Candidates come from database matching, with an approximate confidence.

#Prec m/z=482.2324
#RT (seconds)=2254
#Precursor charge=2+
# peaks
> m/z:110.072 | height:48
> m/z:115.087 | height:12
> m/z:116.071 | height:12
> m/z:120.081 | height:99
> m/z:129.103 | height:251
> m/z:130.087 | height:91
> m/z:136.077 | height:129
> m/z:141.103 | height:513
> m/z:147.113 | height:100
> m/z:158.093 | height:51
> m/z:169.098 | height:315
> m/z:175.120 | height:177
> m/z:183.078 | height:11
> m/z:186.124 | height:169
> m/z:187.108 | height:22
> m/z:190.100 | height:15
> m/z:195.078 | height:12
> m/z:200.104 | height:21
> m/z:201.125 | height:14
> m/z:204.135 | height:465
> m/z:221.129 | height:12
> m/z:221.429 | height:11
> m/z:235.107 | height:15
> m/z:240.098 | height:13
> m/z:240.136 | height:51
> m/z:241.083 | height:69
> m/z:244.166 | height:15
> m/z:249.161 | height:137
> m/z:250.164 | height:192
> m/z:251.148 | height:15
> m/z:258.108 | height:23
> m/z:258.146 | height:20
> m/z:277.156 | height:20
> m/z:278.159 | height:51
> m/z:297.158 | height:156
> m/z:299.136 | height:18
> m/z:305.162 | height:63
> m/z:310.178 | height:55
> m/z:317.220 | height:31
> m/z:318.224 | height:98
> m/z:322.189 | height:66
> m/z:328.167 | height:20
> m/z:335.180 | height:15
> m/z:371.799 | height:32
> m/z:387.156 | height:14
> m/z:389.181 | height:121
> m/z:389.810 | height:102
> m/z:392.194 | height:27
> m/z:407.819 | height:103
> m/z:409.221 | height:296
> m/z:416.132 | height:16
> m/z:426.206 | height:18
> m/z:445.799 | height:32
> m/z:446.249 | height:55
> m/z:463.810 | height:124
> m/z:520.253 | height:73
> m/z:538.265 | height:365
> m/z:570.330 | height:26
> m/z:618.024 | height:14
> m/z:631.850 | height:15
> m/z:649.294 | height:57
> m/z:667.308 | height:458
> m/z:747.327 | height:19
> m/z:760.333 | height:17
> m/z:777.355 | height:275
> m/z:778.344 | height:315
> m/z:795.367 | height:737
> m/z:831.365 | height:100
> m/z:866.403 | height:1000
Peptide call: PAQEESFR
Reliability: very high
Modifications: none
Calculated mass: 962.4458 Da
Order not fixed by the main ion series: none
Assignments: 175.120 y1, 322.189 y2, 409.221 y3, 538.265 y4, 667.308 y5, 795.367 y6, 866.403 y7, 169.098 b2, 297.158 b3, 158.093 y1-NH3, 305.162 y2-NH3, 392.194 y3-NH3, 520.253 y4-H2O, 649.294 y5-H2O, 777.355 y6-H2O, 778.344 y6-NH3, 389.181 y6-H2O(2+), 141.103 a2, 200.104 int AQ, 235.107 int SF, 240.098 int QE-H2O, 258.108 int QE, 387.156 int QEE, 120.081 F immonium

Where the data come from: This sample is of Homo sapiens origin. The fragmentation method was HCD.